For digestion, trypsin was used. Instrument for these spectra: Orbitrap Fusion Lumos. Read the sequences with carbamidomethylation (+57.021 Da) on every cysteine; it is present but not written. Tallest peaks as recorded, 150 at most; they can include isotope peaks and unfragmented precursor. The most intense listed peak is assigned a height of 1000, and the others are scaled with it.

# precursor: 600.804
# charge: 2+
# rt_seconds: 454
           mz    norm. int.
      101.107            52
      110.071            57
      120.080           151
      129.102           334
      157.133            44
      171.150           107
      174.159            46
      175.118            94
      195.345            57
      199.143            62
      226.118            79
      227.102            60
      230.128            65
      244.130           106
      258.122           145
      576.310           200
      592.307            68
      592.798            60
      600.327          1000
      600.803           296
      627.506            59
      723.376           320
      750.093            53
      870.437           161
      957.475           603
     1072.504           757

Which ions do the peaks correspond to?
y1 +R = 175.118, y5 = 576.310, y6 +F = 723.376, y7 +F = 870.437, y8 +S = 957.475, y9 +D = 1072.504, b2 +KD = 244.130, b2-H2O = 226.118, b2-NH3 = 227.102, a1 = 101.107, precursor^2 = 600.803, imm. F = 120.080

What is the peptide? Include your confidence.
KDSFFSNISR
Confidence: secure
Lower-ranked matches: none found

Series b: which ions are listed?
b2.

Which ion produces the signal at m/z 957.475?
Identity of m/z 957.475: y8 - the last 8 residues (SFFSNISR), charge 1+.